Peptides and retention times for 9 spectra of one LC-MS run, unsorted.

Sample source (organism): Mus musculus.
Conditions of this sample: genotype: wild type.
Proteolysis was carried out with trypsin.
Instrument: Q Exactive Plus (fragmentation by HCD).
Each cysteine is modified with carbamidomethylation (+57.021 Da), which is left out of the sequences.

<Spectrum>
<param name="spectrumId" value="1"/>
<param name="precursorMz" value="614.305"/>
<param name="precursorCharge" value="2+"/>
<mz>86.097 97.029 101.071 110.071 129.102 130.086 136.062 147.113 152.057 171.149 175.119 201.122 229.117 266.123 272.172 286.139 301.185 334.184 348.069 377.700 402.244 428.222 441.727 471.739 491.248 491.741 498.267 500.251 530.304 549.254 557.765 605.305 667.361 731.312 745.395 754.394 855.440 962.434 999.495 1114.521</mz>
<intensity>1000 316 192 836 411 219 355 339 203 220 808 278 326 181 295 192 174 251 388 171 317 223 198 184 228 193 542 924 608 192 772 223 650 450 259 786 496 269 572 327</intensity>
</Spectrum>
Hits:
- LDGSTSHQNLR | 99%
Marked peaks: 175.12 is y1 +R | 402.24 is y3 +NL | 530.30 is y4 +Q | 667.36 is y5 +H | 334.18 is y5++ | 754.39 is y6 +S | 377.70 is y6++ | 855.44 is y7 +T | 428.22 is y7++ | 471.74 is y8++ +S | 999.50 is y9 +G | 500.25 is y9++ | 1114.52 is y10 +D | 557.77 is y10++ | 229.12 is b2 +LD | 286.14 is b3 +G | 491.25 is y9-H2O++ | 491.74 is y9-NH3++ | 549.25 is y10-NH3++ | 201.12 is a2 | 605.31 is prec-H2O++ | 266.12 is HQ internal | 86.10 is L/I immonium | 101.07 is Q immonium | 110.07 is H immonium
RT: 27.4 min

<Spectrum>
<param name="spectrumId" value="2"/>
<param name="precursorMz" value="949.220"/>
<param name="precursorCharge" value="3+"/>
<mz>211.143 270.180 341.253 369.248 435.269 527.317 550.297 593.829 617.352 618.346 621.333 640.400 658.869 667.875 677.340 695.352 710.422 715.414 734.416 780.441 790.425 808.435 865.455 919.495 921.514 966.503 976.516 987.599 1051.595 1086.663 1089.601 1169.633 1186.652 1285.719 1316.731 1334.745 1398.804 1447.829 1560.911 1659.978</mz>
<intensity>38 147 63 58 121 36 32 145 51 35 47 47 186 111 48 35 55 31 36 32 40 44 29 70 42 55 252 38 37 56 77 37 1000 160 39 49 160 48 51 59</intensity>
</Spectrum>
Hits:
- VGLVSALPHLVM(+15.99)TIIVPIGGQIADFLR | 99%
Marked peaks: 435.27 is y3 +FLR | 550.30 is y4 +D | 621.33 is y5 +A | 734.42 is y6 +I | 919.50 is y8 +GQ | 976.52 is y9 +G | 1089.60 is y10 +I | 1186.65 is y11 +P | 593.83 is y11++ | 1285.72 is y12 +V | 1398.80 is y13 +I | 270.18 is b3 +VGL | 369.25 is b4 +V | 527.32 is b6 +SA | 640.40 is b7 +L | 987.60 is b10 +PHL | 1086.66 is b11 +V | 617.35 is b12++ +M(+15.99) | 1334.75 is b13 +T | 667.88 is b13++ | 1447.83 is b14 +I | 1560.91 is b15 +I | 1659.98 is b16 +V | 1169.63 is y11-NH3 | 921.51 is y17-NH3++ | 1316.73 is b13-H2O | 658.87 is b13-H2O++ | 715.41 is b14-H2O++ | 341.25 is a4 | 211.14 is LP internal | 695.35 is PHLVM(+15.99)T internal
RT: 174.4 min

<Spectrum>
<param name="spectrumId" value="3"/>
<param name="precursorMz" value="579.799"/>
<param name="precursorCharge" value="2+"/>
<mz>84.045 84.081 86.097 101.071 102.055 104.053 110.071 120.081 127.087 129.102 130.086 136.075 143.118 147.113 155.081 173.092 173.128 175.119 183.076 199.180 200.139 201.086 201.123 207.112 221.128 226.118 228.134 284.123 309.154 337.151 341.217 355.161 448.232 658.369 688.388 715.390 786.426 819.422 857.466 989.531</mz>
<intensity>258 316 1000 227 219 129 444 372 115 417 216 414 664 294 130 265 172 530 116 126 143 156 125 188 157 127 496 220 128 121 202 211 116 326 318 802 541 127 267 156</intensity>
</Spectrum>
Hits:
- EATAAGPIICR | 99%
Marked peaks: 175.12 is y1 +R | 448.23 is y3 +IC | 658.37 is y5 +PI | 715.39 is y6 +G | 786.43 is y7 +A | 857.47 is y8 +A | 201.09 is b2 +EA | 183.08 is b2-H2O | 284.12 is b3-H2O | 355.16 is b4-H2O | 102.06 is a1 | 173.09 is a2 | 127.09 is GP-CO internal | 155.08 is GP internal | 226.12 is AGP internal | 84.05 is E-H2O immonium | 86.10 is L/I immonium
RT: 53.2 min

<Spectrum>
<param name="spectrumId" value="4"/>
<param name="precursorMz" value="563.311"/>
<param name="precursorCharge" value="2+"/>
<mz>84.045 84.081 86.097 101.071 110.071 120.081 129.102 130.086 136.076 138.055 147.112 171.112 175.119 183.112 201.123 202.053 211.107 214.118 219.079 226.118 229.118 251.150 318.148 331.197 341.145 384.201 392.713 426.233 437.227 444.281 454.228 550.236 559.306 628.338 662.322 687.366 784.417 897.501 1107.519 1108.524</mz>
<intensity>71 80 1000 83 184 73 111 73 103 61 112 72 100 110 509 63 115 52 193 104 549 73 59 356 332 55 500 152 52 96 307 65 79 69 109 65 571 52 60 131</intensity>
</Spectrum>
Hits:
- EVIPQDIPSK | 99%
Marked peaks: 147.11 is y1 +K | 331.20 is y3 +PS | 444.28 is y4 +I | 559.31 is y5 +D | 687.37 is y6 +Q | 784.42 is y7 +P | 392.71 is y7++ | 897.50 is y8 +I | 229.12 is b2 +EV | 129.10 is y1-H2O | 130.09 is y1-NH3 | 384.20 is y7-NH3++ | 211.11 is b2-H2O | 201.12 is a2 | 226.12 is PQ internal | 341.15 is PQD internal | 454.23 is IPQD internal | 84.05 is E-H2O immonium | 84.08 is K-NH3 immonium | 86.10 is L/I immonium | 101.07 is Q immonium
RT: 64.3 min

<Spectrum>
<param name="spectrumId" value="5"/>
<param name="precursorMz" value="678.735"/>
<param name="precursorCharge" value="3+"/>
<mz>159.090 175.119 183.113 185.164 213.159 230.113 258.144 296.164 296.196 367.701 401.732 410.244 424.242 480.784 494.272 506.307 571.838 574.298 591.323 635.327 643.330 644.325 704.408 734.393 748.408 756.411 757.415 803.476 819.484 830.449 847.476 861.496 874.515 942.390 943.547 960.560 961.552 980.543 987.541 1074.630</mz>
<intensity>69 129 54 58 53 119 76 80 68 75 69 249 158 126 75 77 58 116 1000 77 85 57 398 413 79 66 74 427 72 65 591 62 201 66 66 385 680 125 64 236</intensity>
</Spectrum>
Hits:
- VLGHVNNILISAVLPTAFR | 99%
Marked peaks: 175.12 is y1 +R | 494.27 is y4 +TAF | 591.32 is y5 +P | 296.16 is y5++ | 704.41 is y6 +L | 803.48 is y7 +V | 874.52 is y8 +A | 961.55 is y9 +S | 1074.63 is y10 +I | 213.16 is b2 +VL | 506.31 is b5 +GHV | 734.39 is b7 +NN | 367.70 is b7++ | 847.48 is b8 +I | 424.24 is b8++ | 960.56 is b9 +L | 480.78 is b9++ | 574.30 is y5-NH3 | 830.45 is b8-NH3 | 571.84 is b11-H2O++ | 185.16 is a2 | 819.48 is a8 | 258.14 is SAV internal
RT: 154.1 min

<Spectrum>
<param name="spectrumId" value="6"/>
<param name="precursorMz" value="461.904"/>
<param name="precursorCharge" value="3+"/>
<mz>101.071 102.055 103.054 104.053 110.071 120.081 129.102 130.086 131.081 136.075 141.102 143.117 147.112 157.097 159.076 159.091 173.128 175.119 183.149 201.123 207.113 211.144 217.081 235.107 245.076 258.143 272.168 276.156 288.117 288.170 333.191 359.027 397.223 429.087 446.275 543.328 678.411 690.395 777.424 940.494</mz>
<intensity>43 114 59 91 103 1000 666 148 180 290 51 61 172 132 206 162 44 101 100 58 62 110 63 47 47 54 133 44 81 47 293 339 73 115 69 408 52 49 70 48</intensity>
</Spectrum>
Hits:
- GVSAEYSFPLWK | 99%
Marked peaks: 147.11 is y1 +K | 333.19 is y2 +W | 446.28 is y3 +L | 543.33 is y4 +P | 272.17 is y4++ | 690.40 is y5 +F | 777.42 is y6 +S | 940.49 is y7 +Y | 157.10 is b2 +GV | 130.09 is y1-NH3 | 129.10 is a2 | 131.08 is SA-CO internal | 159.08 is SA internal | 183.15 is PL-CO internal | 207.11 is SF-CO internal | 211.14 is PL internal | 235.11 is SF internal | 258.14 is VSA internal | 288.12 is SAE internal | 397.22 is PLW internal | 102.06 is E immonium | 120.08 is F immonium | 136.08 is Y immonium | 159.09 is W immonium
RT: 128.3 min

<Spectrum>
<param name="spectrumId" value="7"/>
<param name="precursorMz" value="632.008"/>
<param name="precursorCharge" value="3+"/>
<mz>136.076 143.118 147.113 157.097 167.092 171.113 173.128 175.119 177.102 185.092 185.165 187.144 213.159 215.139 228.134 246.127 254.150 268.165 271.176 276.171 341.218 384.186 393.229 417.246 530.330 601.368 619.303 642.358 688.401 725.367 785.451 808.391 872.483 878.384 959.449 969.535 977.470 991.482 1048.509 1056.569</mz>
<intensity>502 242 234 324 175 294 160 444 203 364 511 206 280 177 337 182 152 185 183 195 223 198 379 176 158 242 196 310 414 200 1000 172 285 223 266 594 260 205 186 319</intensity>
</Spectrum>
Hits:
- LGGAPTGQGVSPSPSAILER | 99%
Marked peaks: 175.12 is y1 +R | 417.25 is y3 +LE | 530.33 is y4 +I | 601.37 is y5 +A | 688.40 is y6 +S | 785.45 is y7 +P | 393.23 is y7++ | 872.48 is y8 +S | 969.54 is y9 +P | 1056.57 is y10 +S | 171.11 is b2 +LG | 228.13 is b3 +G | 143.12 is a2 | 157.10 is GV internal | 185.09 is SP internal | 384.19 is PTGQ internal
RT: 95.0 min

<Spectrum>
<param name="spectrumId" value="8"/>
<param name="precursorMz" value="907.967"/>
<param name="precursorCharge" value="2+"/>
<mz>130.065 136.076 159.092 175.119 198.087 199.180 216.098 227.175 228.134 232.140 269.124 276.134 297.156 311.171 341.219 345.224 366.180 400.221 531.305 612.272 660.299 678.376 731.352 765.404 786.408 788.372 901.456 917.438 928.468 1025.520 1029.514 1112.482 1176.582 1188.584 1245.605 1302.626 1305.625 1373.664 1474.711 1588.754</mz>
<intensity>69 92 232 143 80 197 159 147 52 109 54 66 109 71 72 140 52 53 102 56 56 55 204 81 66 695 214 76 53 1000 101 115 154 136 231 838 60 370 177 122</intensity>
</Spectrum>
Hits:
- LLNTAGGYPYSFWIGR | 99%
Marked peaks: 175.12 is y1 +R | 232.14 is y2 +G | 345.22 is y3 +I | 531.31 is y4 +W | 678.38 is y5 +F | 765.40 is y6 +S | 928.47 is y7 +Y | 1025.52 is y8 +P | 1188.58 is y9 +Y | 1245.61 is y10 +G | 1302.63 is y11 +G | 1373.66 is y12 +A | 1474.71 is y13 +T | 1588.75 is y14 +N | 227.18 is b2 +LL | 341.22 is b3 +N | 199.18 is a2 | 198.09 is NT-H2O internal | 216.10 is NT internal | 228.13 is LN internal | 400.22 is LNTA internal | 136.08 is Y immonium | 159.09 is W immonium
RT: 144.5 min

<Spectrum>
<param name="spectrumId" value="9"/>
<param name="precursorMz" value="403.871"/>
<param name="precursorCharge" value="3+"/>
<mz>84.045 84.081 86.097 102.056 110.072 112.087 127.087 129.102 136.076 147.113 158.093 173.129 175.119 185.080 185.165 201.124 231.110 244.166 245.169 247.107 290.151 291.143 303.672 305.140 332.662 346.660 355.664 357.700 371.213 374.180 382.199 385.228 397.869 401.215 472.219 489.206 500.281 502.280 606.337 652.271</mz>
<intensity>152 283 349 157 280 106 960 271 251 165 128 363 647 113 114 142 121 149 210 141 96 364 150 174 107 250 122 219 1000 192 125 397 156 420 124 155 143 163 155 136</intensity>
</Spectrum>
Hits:
- AREDHTVPER | 99%
Marked peaks: 175.12 is y1 +R | 401.22 is y3 +PE | 500.28 is y4 +V | 472.22 is b4 | 305.14 is b5++ +H | 355.66 is b6++ +T | 158.09 is y1-NH3 | 346.66 is b6-H2O++ | 397.87 is prec-H2O+++ | 84.05 is E-H2O immonium | 102.06 is E immonium | 110.07 is H immonium | 112.09 is R-NH3 immonium
RT: 21.7 min